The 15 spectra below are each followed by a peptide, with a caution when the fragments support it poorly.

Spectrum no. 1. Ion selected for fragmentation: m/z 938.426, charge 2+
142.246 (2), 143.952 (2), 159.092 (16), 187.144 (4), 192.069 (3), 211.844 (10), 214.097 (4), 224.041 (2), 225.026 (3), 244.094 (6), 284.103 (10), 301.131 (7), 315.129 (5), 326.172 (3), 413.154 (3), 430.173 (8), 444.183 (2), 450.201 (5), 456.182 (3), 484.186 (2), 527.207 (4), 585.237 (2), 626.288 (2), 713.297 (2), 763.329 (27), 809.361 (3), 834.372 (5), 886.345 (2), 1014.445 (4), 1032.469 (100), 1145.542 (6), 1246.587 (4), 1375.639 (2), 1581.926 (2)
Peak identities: y3 +C[+71.0371]EK at 450.201, y6 +PSE at 763.329, y7 +A at 834.372, y9 +PT at 1032.469, y10 +I at 1145.542, y11 +T at 1246.587, y12 +E at 1375.639, b2 +WN at 301.131, b3 +E at 430.173, y9-H2O at 1014.445, b2-NH3 at 284.103, b4-NH3 at 484.186, b6-H2O at 713.297, internal-NE at 244.094, internal-NEA at 315.129, W immonium at 159.092
Likeliest peptide: WNEAETIPTAPSEC[+71.0371]EK
Confidence: 0.90

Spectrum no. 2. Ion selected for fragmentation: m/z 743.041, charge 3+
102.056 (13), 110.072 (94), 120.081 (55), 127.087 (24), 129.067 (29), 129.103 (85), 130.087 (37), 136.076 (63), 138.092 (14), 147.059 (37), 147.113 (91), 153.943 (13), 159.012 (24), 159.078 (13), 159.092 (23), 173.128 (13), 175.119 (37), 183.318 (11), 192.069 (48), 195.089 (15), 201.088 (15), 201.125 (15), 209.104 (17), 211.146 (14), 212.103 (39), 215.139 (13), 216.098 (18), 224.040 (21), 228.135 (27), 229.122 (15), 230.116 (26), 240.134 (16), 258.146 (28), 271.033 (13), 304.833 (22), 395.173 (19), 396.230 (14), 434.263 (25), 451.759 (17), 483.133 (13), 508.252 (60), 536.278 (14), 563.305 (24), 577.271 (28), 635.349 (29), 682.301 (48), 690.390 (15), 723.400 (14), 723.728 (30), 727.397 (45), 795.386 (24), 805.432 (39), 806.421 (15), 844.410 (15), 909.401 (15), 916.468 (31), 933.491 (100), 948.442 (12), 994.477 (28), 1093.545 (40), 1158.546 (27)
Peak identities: y1 +K at 147.113, y4 +TSV at 434.263, y5 +E at 563.305, y7 +EI at 805.432, y8 +Q at 933.491, b2 +HA at 209.104, b4 +AD at 395.173, b5 +L at 508.252, b6 +C[+71.0371] at 682.301, b7 +I at 795.386, y1-H2O at 129.103, y1-NH3 at 130.087, y8-NH3 at 916.468, b9-H2O at 948.442, E immonium at 102.056, H immonium at 110.072
Likeliest peptide: HAADLC[+71.0371]INGNTIQEIETSVK
Confidence: 0.90

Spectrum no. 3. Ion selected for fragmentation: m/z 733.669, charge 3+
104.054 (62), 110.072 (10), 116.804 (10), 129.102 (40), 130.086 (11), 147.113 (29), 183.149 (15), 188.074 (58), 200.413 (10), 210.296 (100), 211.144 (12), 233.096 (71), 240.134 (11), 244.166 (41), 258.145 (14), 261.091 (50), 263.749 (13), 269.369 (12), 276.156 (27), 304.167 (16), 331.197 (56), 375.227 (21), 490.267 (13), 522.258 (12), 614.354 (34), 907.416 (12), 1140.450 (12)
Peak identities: y1 +K at 147.113, y2 +E at 276.156, y3 +V at 375.227, y6 +PAA at 614.354, b2 +ME at 261.091, y1-H2O at 129.102, y1-NH3 at 130.086, y2-H2O at 258.145, a2 at 233.096, internal-PAA at 240.134, internal-PTKY at 490.267, M immonium at 104.054
Likeliest peptide: METNEQTM(ox)PTKYDPAAVEK
Confidence: 0.90

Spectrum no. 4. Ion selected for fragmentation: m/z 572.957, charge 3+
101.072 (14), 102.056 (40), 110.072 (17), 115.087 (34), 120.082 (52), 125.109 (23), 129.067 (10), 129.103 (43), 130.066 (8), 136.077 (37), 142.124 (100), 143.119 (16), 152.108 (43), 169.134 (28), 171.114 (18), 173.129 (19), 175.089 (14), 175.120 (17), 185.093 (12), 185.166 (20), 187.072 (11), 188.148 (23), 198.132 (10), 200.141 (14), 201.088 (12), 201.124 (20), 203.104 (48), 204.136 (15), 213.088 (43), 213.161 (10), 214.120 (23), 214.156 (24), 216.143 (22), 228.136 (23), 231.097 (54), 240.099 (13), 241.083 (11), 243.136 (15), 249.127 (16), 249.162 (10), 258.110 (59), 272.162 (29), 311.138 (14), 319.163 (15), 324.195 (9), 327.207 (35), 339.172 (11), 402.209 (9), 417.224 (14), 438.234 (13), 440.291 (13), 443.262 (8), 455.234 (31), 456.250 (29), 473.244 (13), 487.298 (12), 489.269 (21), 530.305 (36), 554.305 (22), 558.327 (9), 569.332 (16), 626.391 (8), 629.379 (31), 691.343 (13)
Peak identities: y1 +R at 175.120, y3 +NQ at 417.224, y4 +L at 530.305, y5 +V at 629.379, b2 +EQ at 258.110, b2-H2O at 240.099, b2-NH3 at 241.083, b3-H2O at 311.138, a1 at 102.056, Q immonium at 101.072, F immonium at 120.082
Likeliest peptide: EQAATFDPDIVLNQR
Confidence: 0.90

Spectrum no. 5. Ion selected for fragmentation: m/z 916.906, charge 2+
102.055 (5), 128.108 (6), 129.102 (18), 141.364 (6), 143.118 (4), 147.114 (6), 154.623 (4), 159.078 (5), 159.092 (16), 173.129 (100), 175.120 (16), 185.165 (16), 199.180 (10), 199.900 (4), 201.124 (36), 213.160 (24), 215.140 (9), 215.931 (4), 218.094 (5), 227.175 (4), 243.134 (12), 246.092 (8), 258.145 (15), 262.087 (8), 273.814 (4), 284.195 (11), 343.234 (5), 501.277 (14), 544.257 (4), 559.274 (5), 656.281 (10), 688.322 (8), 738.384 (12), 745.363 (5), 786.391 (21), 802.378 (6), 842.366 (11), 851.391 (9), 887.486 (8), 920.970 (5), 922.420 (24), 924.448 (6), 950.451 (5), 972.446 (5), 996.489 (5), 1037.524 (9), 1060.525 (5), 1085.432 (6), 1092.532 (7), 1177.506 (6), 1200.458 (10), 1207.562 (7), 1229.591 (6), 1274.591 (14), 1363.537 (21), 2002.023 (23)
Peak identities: y1 +R at 175.120, y5 at 656.281, y6 +W at 842.366, y8 +NE at 1085.432, y9 +D at 1200.458, y10 +Y at 1363.537, b2 +VL at 213.160, b3 +A at 284.195, a2 at 185.165, E immonium at 102.055, W immonium at 159.092
Likeliest peptide: VLAWYDNEWGYSC[+71.0371]R
Confidence: 0.90

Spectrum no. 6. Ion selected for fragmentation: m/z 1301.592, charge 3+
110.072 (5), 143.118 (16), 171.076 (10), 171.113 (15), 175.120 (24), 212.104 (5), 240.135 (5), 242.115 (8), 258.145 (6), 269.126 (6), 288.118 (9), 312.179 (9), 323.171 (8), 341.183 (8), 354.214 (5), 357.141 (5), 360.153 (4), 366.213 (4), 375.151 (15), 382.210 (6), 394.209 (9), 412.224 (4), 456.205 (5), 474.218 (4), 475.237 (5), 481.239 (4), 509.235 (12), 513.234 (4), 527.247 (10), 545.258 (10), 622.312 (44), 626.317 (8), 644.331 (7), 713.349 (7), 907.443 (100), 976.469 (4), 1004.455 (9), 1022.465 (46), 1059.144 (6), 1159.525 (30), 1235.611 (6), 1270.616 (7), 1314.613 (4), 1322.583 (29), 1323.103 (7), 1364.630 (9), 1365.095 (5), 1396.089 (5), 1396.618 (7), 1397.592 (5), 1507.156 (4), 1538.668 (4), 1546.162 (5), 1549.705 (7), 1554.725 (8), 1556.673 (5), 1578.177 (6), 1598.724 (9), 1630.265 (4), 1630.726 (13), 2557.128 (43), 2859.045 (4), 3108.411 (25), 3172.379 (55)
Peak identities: y1 +R at 175.120, y2 +H at 312.179, y3 +Y at 475.237, y4 +F at 622.312, y7 +GID at 907.443, y8 +D at 1022.465, y9 +H at 1159.525, y10 +Y at 1322.583, y12 +NL at 1549.705, y21 at 2557.128, y23^2+ +M(ox)S at 1396.089, y27 at 3172.379, b2 +GL at 171.113, b3 +S at 258.145, b6 +TAD at 545.258, b7 +V at 644.331, y8-H2O at 1004.455, y27-CH4SO at 3108.411, y27-NH3^2+ at 1578.177, b3-H2O at 240.135, b4-H2O at 341.183, b5-H2O at 412.224, b6-H2O at 527.247, b7-H2O at 626.317, b8-H2O at 713.349, a2 at 143.118, internal-PN at 212.104, internal-PNG at 269.126, internal-TAD at 288.118, internal-PFD at 360.153, internal-STAD at 375.151, internal-PNGI at 382.210, H immonium at 110.072
Likeliest peptide: GLSTADVSPNGIM(ox)SPFDESMTSLNLYHDGIDFYHR
Confidence: 0.75
Competing matches: GLSTADVSPNGIMSPFDESM(ox)TSLNLYHDGIDFYHR, 0.15
The peaks do not settle the modification site.

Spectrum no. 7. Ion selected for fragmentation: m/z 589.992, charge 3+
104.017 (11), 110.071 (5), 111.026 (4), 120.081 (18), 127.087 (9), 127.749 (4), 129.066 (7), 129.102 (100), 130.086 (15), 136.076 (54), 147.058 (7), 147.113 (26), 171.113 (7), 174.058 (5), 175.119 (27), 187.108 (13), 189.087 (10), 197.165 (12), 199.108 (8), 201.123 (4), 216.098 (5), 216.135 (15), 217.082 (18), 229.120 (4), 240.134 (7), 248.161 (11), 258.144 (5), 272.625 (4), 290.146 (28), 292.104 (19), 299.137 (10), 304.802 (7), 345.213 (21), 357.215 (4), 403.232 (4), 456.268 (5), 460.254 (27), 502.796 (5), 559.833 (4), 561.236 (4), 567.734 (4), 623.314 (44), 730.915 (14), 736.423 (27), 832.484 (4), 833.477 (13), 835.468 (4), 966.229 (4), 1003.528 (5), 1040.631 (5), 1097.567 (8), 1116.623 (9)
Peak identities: y1 +K at 147.113, y4 +GAQ at 403.232, y5 +G at 460.254, y6 +Y at 623.314, y8 +VI at 835.468, y10 +FD at 1097.567, b3 +KID at 357.215, y1-H2O at 129.102, y1-NH3 at 130.086, y2-NH3 at 258.144, F immonium at 120.081, Y immonium at 136.076
Likeliest peptide: KIDVSKFDVIYGGAQK
Confidence: 0.90

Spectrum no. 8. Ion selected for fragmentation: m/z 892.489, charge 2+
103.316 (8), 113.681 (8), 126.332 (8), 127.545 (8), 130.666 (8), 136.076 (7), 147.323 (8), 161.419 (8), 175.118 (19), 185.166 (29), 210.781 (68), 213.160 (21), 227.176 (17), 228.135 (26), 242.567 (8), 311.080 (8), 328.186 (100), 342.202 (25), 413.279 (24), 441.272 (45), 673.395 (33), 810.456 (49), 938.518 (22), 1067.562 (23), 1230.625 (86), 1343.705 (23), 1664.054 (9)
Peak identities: y1 +R at 175.118, y6 at 673.395, y7 +H at 810.456, y8 +Q at 938.518, y9 +E at 1067.562, y10 +Y at 1230.625, y11 +L at 1343.705, b2 +LV at 213.160, b3 +D at 328.186, b4 +L at 441.272, a2 at 185.166, a4 at 413.279, internal-LL at 227.176, internal-DLL at 342.202, Y immonium at 136.076
Likeliest peptide: LVDLLYEQHGIQISR
Confidence: 0.99

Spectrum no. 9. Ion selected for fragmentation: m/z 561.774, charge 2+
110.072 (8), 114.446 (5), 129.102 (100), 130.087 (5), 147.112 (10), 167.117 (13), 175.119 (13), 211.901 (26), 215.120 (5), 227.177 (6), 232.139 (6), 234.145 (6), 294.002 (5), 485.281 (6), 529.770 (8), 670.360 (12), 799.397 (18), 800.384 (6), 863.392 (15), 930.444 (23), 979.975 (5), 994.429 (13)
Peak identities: y1 +R at 175.119, y2 +G at 232.139, y8 at 863.392, y9 +M at 994.429, y5-CH4SO at 485.281, y7-CH4SO at 670.360, y9-CH4SO at 930.444, precursor-CH4SO^2+ at 529.770
Likeliest peptide: KMENAM(ox)GLGR
Confidence: 0.85

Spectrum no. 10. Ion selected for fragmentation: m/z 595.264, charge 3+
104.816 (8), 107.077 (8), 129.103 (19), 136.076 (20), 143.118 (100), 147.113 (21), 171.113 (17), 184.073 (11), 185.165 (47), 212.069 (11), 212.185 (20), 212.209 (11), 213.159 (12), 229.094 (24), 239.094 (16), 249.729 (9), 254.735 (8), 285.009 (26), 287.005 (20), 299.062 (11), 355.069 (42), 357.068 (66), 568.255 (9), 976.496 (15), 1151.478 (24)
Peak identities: y1 +K at 147.113, y9 at 1151.478, b2 +AV at 171.113, y1-H2O at 129.103, a2 at 143.118, Y immonium at 136.076
Likeliest peptide: AVNNSFYEDEHTTEK
Confidence: 0.60

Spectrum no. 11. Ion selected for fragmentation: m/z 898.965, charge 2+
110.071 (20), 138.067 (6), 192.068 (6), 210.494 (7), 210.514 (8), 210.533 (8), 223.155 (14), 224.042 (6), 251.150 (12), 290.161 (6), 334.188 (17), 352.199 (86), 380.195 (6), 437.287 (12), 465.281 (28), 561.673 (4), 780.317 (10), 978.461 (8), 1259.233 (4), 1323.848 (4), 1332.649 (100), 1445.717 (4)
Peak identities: y6 at 780.317, y8 +VV at 978.461, y12 at 1332.649, y13 +L at 1445.717, b3 +LTH at 352.199, b4 +L at 465.281, b3-H2O at 334.188, a4 at 437.287, internal-HL-CO at 223.155, internal-HL at 251.150, H immonium at 110.071
Likeliest peptide: LTHLPTGVVVSC[+71.0371]QDEK
Confidence: 0.90

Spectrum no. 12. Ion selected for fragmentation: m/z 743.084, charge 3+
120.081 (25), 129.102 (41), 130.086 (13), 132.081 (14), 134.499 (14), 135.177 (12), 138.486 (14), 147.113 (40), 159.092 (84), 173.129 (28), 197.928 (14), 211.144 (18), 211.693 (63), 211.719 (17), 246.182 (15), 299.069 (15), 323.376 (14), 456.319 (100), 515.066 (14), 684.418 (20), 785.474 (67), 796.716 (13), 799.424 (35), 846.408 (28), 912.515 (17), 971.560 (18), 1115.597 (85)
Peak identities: y1 +K at 147.113, y2 +V at 246.182, y4 +PL at 456.319, y6 +DL at 684.418, y7 +T at 785.474, y8 +W at 971.560, y10 +GS at 1115.597, b8 at 799.424, b9 +L at 912.515, y1-H2O at 129.102, y1-NH3 at 130.086, internal-LP at 211.144, W immonium at 159.092
Likeliest peptide: KAEQIATGLTVGSWTDLPLVK
Confidence: 0.90

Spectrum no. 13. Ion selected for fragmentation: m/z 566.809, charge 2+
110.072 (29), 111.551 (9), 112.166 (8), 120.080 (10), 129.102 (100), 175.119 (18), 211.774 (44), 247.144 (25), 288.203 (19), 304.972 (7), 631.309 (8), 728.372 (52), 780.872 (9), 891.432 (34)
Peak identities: y1 +R at 175.119, y2 +L at 288.203, y6 at 728.372, H immonium at 110.072
Likeliest peptide: KYLHDSTLR
Confidence: 0.90

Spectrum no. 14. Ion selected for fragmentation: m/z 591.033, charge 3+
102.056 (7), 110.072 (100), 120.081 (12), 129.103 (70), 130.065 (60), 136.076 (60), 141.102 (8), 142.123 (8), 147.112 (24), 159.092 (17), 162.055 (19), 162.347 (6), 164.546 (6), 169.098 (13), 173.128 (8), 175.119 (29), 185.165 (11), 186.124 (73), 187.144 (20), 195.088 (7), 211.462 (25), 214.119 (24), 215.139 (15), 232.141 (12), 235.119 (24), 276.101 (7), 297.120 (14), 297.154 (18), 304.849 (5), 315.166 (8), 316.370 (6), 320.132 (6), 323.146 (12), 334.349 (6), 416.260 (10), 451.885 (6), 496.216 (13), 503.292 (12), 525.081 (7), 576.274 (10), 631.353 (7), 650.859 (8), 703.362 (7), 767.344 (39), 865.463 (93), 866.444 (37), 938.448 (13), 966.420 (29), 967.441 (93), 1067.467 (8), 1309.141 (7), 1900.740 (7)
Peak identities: no assignments
Likeliest peptide: no peptide assigned

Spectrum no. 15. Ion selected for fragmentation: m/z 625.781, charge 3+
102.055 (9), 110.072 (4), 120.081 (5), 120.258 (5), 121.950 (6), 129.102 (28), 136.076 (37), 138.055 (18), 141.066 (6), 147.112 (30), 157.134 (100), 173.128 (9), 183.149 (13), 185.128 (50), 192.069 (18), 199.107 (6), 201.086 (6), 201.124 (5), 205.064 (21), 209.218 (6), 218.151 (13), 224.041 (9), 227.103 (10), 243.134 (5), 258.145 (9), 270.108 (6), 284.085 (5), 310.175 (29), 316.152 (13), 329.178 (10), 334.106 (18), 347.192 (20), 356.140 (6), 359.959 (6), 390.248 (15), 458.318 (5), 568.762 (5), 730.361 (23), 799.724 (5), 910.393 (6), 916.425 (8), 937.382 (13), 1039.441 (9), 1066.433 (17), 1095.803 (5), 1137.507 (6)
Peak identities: no assignments
Likeliest peptide: not identified

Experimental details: Taxon: Bacillus subtilis subsp. subtilis str. 168. enzyme=trypsin. The mass spectrometer was Q Exactive.